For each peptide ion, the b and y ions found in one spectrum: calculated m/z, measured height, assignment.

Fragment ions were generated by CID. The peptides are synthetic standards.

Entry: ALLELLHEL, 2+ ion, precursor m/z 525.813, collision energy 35
185.128 32 b2
256.147 1 y4++
261.145 11 y2
298.213 22 b3
312.689 1 y5++
377.211 3 y6++
398.203 78 y3
427.255 33 b4
433.753 78 y7++
460.266 79 b8++
490.295 8 y8++
511.287 73 y4
540.339 31 b5
624.372 47 y5
653.423 55 b6
753.414 62 y6
790.482 29 b7
866.498 100 y7
919.525 39 b8
979.582 1 y8

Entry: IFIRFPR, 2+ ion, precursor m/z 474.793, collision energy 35
175.119 36 y1
261.160 89 b2
265.676 1 b4++
272.172 41 y2
288.174 10 y4++
339.210 3 b5++
344.716 36 y5++
374.244 5 b3
387.737 3 b6++
418.250 51 y6++
419.240 100 y3
530.345 62 b4
575.341 13 y4
677.413 34 b5
688.425 28 y5
774.466 26 b6
835.494 9 y6

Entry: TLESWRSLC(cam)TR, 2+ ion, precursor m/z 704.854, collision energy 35
215.139 4 b2
276.167 38 y2
344.182 3 b3
387.201 1 b6++
396.711 2 y6++
431.214 2 b4
436.197 11 y3
487.259 2 b8++
489.751 5 y7++
533.267 100 y8++
549.281 10 y4
567.274 2 b9++
597.788 4 y9++
617.293 2 b5
636.313 40 y5
654.330 8 y10++
773.394 11 b6
792.414 2 y6
860.426 4 b7
973.510 10 b8
978.494 1 y7
1065.526 1 y8
1133.541 53 b9
1194.568 1 y9
1234.589 9 b10
1307.652 1 y10

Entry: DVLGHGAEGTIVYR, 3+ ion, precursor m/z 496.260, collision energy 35
175.119 2 y1
215.103 37 b2
219.129 1 y3++
261.637 1 b5++
275.671 15 y4++
290.148 1 b6++
325.666 2 b7++
326.195 5 y5++
328.187 7 b3
338.182 26 y2
354.706 6 y6++
385.208 1 b4
390.188 9 b8++
419.227 41 y7++
437.251 100 y3
454.745 1 y8++
469.222 27 b10++
483.256 2 y9++
522.267 2 b5
525.764 67 b11++
550.335 27 y4
551.786 9 y10++
575.299 17 b12++
579.289 1 b6
580.296 21 y11++
650.326 5 b7
651.382 6 y5
656.830 5 b13++
686.373 1 y13++
708.404 6 y6
779.368 9 b8
836.390 4 b9
837.446 2 y7
908.484 1 y8
937.437 14 b10
1050.521 2 b11
1149.590 1 b12

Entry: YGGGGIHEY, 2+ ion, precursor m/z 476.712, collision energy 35
182.081 11 y1
221.092 43 b2
278.114 10 b3
281.137 1 y4++
309.648 1 y5++
311.124 5 y2
321.653 3 b7++
335.135 5 b4
338.158 2 y6++
366.669 4 y7++
386.175 25 b8++
392.156 5 b5
448.183 26 y3
505.241 8 b6
561.267 10 y4
618.288 17 y5
642.299 19 b7
675.310 21 y6
732.331 100 y7
771.342 13 b8
789.353 72 y8

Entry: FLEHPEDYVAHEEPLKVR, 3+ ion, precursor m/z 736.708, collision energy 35
258.187 1 y4++
261.160 3 b2
274.187 1 y2
306.713 1 y5++
371.235 1 y6++
377.182 3 b6++
390.202 2 b3
402.282 2 y3
435.756 4 y7++
504.285 9 y8++
515.366 1 y4
516.227 9 b8++
527.261 19 b4
539.804 10 y9++
565.761 5 b9++
589.338 4 y10++
601.280 12 b10++
612.419 22 y5
624.314 9 b5
669.809 10 b11++
670.870 20 y11++
728.383 44 y12++
741.462 6 y6
753.357 1 b6
792.904 4 y13++
798.852 16 b13++
841.431 100 y14++
847.378 1 b14++
868.384 8 b7
870.504 13 y7
909.960 17 y15++
967.968 2 b16++
974.482 23 y16++
1007.563 5 y8
1017.502 2 b17++
1031.447 7 b8
1078.600 3 y9
1130.515 9 b9
1177.669 2 y10
1201.552 10 b10
1338.611 1 b11
1340.732 2 y11
1467.654 1 b12

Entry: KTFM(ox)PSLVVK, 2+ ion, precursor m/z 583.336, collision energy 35
230.150 8 b2
246.181 24 y2
311.157 1 b5++
345.250 8 y3
354.673 1 b6++
377.218 3 b3
395.231 6 y7++
411.215 2 b7++
458.334 4 y4
468.765 5 y8++
510.283 5 b9++
519.289 8 y9++
524.254 14 b4
545.366 3 y5
621.307 1 b5
642.419 89 y6
708.339 3 b6
789.454 31 y7
821.423 19 b7
920.491 73 b8
936.522 56 y8
1019.559 79 b9
1037.570 100 y9

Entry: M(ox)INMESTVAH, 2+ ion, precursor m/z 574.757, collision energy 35
227.114 9 y2
261.127 22 b2
322.156 1 y6++
326.182 6 y3
375.170 23 b3
427.230 16 y4
444.698 5 y8++
501.240 1 y9++
506.210 29 b4
514.262 36 y5
635.253 14 b5
643.305 41 y6
722.285 4 b6
774.345 36 y7
823.332 6 b7
888.388 100 y8
922.401 9 b8
993.438 6 b9
1001.472 3 y9

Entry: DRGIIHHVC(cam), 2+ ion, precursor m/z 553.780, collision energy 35
179.048 7 y1
272.135 1 b2
276.621 1 y4++
278.117 14 y2
278.166 14 b5++
329.157 1 b3
333.163 1 y5++
346.696 1 b6++
389.705 1 y6++
415.176 96 y3
415.225 96 b7++
418.216 1 y7++
442.241 9 b4
464.759 100 b8++
496.266 57 y8++
665.319 4 y5
692.384 54 b6
778.403 1 y6
829.443 30 b7
835.424 4 y7
928.511 4 b8